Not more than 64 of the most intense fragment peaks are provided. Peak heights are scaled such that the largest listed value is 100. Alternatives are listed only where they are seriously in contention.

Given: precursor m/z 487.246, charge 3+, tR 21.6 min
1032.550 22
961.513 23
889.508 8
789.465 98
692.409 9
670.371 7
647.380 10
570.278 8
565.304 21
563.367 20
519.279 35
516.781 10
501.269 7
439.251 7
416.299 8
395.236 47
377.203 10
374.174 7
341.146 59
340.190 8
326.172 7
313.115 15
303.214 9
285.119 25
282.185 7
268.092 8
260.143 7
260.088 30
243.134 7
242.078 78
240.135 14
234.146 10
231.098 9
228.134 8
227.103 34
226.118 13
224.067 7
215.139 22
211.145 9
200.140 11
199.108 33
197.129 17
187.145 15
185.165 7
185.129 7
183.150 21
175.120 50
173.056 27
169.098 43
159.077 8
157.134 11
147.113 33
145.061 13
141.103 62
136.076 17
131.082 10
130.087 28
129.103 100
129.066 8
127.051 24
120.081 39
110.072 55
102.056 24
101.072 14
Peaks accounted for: y1+ +R = 175.120, y2+ +K = 303.214, y3+ +I = 416.299, y4+ +F = 563.367, y4++ = 282.185, y5+ +E = 692.409, y6+ +P = 789.465, y6++ = 395.236, y8+ +GD = 961.513, y9+ +A = 1032.550, y9++ = 516.781, y10++ +P = 565.304, b2+ +GD = 173.056, b3+ +S = 260.088, y3-NH3++ = 200.140, b3-H2O+ = 242.078, b4-H2O+ = 313.115, a2+ = 145.061, internal PAG = 226.118, internal APA = 240.135, internal PAGD = 341.146, internal PEF = 374.174, immonium E = 102.056, immonium F = 120.081
Proposed sequence: GDSAPAGDPEFIKR
Chance of being right: 99%
Formula: C63H98N18O22 | Share of listed intensity explained: 46% | Backbone bonds with an ion: 11 of 13 | Measured neutral mass: 1458.716 Da

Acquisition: The digesting enzyme was trypsin. Analysis was carried out on Q Exactive HF.